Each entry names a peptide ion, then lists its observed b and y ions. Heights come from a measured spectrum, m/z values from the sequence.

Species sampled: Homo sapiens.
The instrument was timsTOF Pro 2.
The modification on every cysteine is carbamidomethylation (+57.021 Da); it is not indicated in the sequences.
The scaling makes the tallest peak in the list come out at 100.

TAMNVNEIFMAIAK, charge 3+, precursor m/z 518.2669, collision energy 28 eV
(304.133 90) <b3>
(331.234 49) <y3>
(402.271 93) <y4>
(418.175 61) <b4>
(517.244 41) <b5>
(533.312 55) <y5>
(631.287 53) <b6>
(680.380 100) <y6>
(760.329 44) <b7>
(793.464 40) <y7>
(922.507 49) <y8>

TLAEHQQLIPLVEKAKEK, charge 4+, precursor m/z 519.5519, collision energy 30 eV
(215.139 46) <b2>
(404.250 31) <y3>
(404.701 44) <b7^2>
(416.250 35) <y7^2>
(461.243 30) <b8^2>
(472.792 33) <y8^2>
(475.287 27) <y4>
(521.319 100) <y9^2>
(552.278 30) <b5>
(577.861 39) <y10^2>
(603.382 53) <y5>
(634.403 36) <y11^2>
(680.336 25) <b6>
(732.425 69) <y6>
(808.395 18) <b7>
(830.991 31) <y14^2>
(831.493 39) <y7>
(836.475 26) <b15^2>
(895.512 23) <y15^2>
(921.479 27) <b8>
(944.578 34) <y8>
(1041.630 42) <y9>
(1154.714 20) <y10>

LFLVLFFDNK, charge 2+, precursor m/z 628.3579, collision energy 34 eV
(261.156 51) <y2>
(261.160 71) <b2>
(374.244 42) <b3>
(376.183 43) <y3>
(473.312 48) <b4>
(523.251 100) <y4>
(586.396 28) <b5>
(670.320 65) <y5>
(783.404 33) <y6>
(882.472 56) <y7>
(995.556 82) <y8>
(995.560 32) <b8>
(1142.625 45) <y9>